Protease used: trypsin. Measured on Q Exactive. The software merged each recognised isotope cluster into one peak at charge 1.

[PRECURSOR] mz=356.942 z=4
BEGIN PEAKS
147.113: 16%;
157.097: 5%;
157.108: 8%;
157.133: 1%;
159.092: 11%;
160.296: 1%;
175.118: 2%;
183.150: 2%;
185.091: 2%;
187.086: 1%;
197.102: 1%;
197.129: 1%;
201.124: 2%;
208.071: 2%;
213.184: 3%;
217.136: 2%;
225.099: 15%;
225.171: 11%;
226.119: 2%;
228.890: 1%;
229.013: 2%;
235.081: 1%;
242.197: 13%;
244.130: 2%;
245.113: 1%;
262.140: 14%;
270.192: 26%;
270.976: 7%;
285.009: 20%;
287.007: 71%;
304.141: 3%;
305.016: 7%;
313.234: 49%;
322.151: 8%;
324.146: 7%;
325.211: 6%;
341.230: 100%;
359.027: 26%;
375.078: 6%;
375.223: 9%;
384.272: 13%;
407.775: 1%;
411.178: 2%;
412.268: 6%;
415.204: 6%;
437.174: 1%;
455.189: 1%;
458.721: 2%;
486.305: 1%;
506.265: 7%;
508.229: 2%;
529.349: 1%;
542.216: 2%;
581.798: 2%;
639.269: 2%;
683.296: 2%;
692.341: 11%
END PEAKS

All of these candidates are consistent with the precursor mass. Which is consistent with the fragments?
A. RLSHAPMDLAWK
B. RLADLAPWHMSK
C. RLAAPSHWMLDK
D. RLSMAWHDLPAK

Chosen: C (RLAAPSHWMLDK). Totals of matched b and y ions: 2 for A, 3 for B, 10 for C and 2 for D.

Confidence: 99%
Interpreted peaks: 147.113 = y1, 262.140 = y2, 375.223 = y3, 506.265 = y4, 692.341 = y5, 415.204 = y6++, 458.721 = y7++, 270.192 = b2, 341.230 = b3, 412.268 = b4, 244.130 = y2-H2O, 245.113 = y2-NH3, 242.197 = a2, 313.234 = a3, 384.272 = a4, 157.097 = internal PS-CO, 185.091 = internal PS, 197.102 = internal SH-CO, 225.099 = internal SH, 304.141 = internal PSH-H2O, 322.151 = internal PSH, 324.146 = internal HW, 411.178 = internal SHW, 455.189 = internal HWM, 508.229 = internal PSHW, 542.216 = internal SHWM, 639.269 = internal PSHWM, 159.092 = imm. W